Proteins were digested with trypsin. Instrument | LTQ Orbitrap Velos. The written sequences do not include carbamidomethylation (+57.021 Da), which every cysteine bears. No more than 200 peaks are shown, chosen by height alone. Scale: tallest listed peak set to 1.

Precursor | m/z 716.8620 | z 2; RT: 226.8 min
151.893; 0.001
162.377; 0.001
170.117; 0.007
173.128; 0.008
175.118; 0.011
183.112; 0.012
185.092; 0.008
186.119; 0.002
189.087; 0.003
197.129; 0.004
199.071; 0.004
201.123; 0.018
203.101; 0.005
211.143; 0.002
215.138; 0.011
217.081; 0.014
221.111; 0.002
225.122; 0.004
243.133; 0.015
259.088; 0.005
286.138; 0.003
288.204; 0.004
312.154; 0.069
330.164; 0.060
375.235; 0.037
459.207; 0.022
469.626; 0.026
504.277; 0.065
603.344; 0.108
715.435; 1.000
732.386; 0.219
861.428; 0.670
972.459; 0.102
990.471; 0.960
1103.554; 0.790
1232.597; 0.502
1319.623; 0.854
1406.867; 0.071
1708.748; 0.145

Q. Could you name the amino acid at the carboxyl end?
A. That is arginine (R).

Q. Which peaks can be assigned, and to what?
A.
175.118	y(1) +R
288.204	y(2) +L
375.235	y(3) +S
504.277	y(4) +E
603.344	y(5) +V
732.386	y(6) +E
861.428	y(7) +E
990.471	y(8) +E
1103.554	y(9) +L
1232.597	y(10) +E
1319.623	y(11) +S
201.123	b(2) +IS
330.164	b(3) +E
972.459	y(8)-H2O
183.112	b(2)-H2O
312.154	b(3)-H2O
173.128	a(2)
189.087	SE-CO internal
199.071	SE-H2O internal
215.138	EL-CO internal
217.081	SE internal
225.122	EL-H2O internal
243.133	EL internal
459.207	SELE internal

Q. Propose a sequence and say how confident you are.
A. ISELEEEVESLR (confidence 99%)

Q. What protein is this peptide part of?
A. Uncharacterized protein (LOC112276217, A0A2K1IJB6), residues 502 to 513.